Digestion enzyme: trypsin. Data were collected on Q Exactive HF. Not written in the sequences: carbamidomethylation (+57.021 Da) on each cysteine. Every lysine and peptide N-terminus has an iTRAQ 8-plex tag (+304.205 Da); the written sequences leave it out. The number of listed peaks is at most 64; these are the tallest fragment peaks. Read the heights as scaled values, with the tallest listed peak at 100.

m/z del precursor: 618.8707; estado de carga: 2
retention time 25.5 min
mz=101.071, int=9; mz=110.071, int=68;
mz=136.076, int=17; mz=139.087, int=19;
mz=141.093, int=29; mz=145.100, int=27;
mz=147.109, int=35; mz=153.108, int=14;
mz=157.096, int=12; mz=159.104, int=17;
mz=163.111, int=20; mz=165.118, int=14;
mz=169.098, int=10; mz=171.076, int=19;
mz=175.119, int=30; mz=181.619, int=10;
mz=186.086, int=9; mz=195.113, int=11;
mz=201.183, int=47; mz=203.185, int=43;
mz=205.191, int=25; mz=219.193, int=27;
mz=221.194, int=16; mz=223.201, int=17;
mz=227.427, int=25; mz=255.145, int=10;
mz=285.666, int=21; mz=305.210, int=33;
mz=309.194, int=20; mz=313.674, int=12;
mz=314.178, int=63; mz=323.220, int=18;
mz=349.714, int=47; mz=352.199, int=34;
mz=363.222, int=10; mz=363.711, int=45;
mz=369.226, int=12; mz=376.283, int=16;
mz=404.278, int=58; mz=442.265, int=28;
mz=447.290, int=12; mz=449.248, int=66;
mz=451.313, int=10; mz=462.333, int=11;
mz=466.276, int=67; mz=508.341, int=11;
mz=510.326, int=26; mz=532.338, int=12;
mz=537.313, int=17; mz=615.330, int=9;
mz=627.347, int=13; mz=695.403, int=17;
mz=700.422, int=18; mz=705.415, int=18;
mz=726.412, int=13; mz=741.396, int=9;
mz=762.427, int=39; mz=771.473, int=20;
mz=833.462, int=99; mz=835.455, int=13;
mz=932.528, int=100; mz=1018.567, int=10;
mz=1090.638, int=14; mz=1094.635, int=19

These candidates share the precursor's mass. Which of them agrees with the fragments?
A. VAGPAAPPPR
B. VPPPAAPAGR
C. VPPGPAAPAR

Option A, VAGPAAPPPR.

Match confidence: confident, 99%
Peak assignments:
175.119: y1 +R
369.226: y3 +PP
466.276: y4 +P
537.313: y5 +A
705.415: y7 +PA
762.427: y8 +G
833.462: y9 +A
404.278: b1 +V
532.338: b3 +AG
700.422: b5 +PA
771.473: b6 +A
255.145: y2-NH3
352.199: y3-NH3
449.248: y4-NH3
376.283: a1
305.210: tag ion